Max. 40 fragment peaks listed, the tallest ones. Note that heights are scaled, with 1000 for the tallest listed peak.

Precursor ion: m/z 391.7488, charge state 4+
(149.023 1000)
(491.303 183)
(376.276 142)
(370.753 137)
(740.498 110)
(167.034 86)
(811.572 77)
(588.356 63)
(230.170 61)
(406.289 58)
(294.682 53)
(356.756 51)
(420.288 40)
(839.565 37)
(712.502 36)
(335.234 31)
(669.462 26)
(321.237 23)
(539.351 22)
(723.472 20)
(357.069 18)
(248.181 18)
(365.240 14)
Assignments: 376.28: y1 +K[+229.1629], 491.30: y2 +D, 588.36: y3 +P, 294.68: y3²⁺, 669.46: b4, 335.23: b4²⁺, 740.50: b5 +A, 370.75: b5²⁺, 839.57: b6 +V, 420.29: b6²⁺, 539.35: b3-NH3, 723.47: b5-NH3, 712.50: a5, 811.57: a6, 230.17: tag ion
Proposed peptide: [+229.1629]-RAVLAVHPDK[+229.1629] - 0.99
PTMs: a TMT 6/10/11-plex tag on the N-terminus and a TMT 6/10/11-plex tag on K10
Calculated monoisotopic mass: 1562.9662 Da
Explained intensity: 45%
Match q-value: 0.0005
Measured neutral mass: 1562.966 Da
Order not fixed by the main ion series: R1-L4

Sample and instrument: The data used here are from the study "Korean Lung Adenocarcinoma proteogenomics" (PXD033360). The sample material stems from Homo sapiens. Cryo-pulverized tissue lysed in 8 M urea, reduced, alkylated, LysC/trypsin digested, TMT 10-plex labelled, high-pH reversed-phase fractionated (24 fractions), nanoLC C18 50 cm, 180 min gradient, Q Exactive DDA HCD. Sample conditions: material: lung tissue; clinical group: never-smoker lung adenocarcinoma without EGFR or ALK alteration; extract: tryptic peptides, high-pH reversed-phase fraction, global proteome; fraction: 10. The proteins were cleaved with trypsin. The peptide ions were fragmented by HCD; the mass spectrometer was Q Exactive.